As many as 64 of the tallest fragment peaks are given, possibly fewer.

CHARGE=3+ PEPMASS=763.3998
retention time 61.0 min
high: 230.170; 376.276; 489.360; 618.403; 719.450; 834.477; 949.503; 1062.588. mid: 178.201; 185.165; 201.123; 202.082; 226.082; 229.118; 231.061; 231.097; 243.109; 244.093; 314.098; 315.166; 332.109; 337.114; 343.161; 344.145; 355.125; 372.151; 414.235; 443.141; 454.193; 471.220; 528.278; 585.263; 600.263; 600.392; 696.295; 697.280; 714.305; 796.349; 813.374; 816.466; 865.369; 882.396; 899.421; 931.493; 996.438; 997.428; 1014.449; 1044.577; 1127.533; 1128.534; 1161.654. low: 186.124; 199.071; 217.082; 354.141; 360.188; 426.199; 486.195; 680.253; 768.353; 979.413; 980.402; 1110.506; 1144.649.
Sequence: VENQENVSNLVIDDTELK(+229.16) 99%
Modified residues: a TMT 6/10/11-plex tag on K18
Theoretical neutral mass: 2287.1746 Da
Cleavages seen: 15 of 17
From protein: Adenylyl cyclase-associated protein 1 (Cap1, P40124)
Residues: 330-347
Species: Mus musculus
Measured neutral mass: 2287.178 Da
Order not fixed by the main ion series: V1-E2, S8-N9
Ions assigned:
199.071	internal DT-H2O
201.123	a2
202.082	internal SN
217.082	internal DT
226.082	internal EN-H2O
229.118	b2
230.170	tag ion
231.061	internal DD
231.097	internal TE
243.109	internal NQ
244.093	internal EN
314.098	internal DDT-H2O
315.166	a3
332.109	internal DDT
343.161	b3
344.145	internal IDD
354.141	internal ENQ-H2O
372.151	internal ENQ
376.276	y1
414.235	internal VSNL
454.193	b4-NH3
471.220	b4
486.195	internal NQEN
489.360	y2
600.263	b5
600.392	y3-H2O
618.403	y3
696.295	b6-H2O
697.280	b6-NH3
714.305	b6
719.450	y4
796.349	b7-NH3
813.374	b7
816.466	y5-H2O
834.477	y5
882.396	b8-H2O
931.493	y6-H2O
949.503	y6
996.438	b9-H2O
997.428	b9-NH3
1014.449	b9
1044.577	y7-H2O
1062.588	y7
1110.506	b10-NH3
1127.533	b10
1128.534	b10 isotope
1161.654	y8

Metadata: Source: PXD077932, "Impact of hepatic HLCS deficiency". Sample: Mus musculus. Conditions of this sample: run type: fraction series; material: liver; genotype: Hlcs floxed; time: 24 h fasted; tmt mix: eGFP-injected control and iCre-injected Hlcs liver knockout; fraction: 6. Digestion protease: trypsin. MS2 spectra: HCD, acquired on Orbitrap Fusion Lumos.